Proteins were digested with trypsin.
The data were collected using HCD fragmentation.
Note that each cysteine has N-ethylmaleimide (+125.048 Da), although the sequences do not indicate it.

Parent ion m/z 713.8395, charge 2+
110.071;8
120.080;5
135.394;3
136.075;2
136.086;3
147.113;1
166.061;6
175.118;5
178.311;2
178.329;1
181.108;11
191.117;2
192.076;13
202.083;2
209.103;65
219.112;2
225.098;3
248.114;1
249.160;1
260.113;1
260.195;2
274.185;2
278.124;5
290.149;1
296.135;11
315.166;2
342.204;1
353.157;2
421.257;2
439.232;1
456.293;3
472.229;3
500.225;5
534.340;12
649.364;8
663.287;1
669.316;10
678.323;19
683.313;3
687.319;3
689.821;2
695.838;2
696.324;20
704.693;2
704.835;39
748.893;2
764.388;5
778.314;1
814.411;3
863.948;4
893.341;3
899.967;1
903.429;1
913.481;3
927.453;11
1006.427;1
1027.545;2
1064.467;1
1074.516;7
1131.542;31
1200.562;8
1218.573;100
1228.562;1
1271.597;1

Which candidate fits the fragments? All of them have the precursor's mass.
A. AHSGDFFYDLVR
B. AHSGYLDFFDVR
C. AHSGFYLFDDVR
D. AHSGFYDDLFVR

D; AHSGFYDDLFVR. Matched b and y fragment ions: 9 for A, 9 for B, 13 for C and 19 for D.

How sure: 99%
What each peak is:
110.071  Imm-H
120.080  Imm-F
136.075  Imm-Y
175.118  y1
181.108  a2
209.103  b2
225.098  int(HS)
274.185  y2
278.124  b3-18
296.135  b3
353.157  b4
421.257  y3
472.229  a5
500.225  b5
534.340  y4
649.364  y5
663.287  b6
669.316  y11-18^2
678.323  y11^2
704.835  parent-18^2
764.388  y6
778.314  b7
893.341  b8
927.453  y7
1006.427  b9
1074.516  y8
1131.542  y9
1200.562  y10-18
1218.573  y10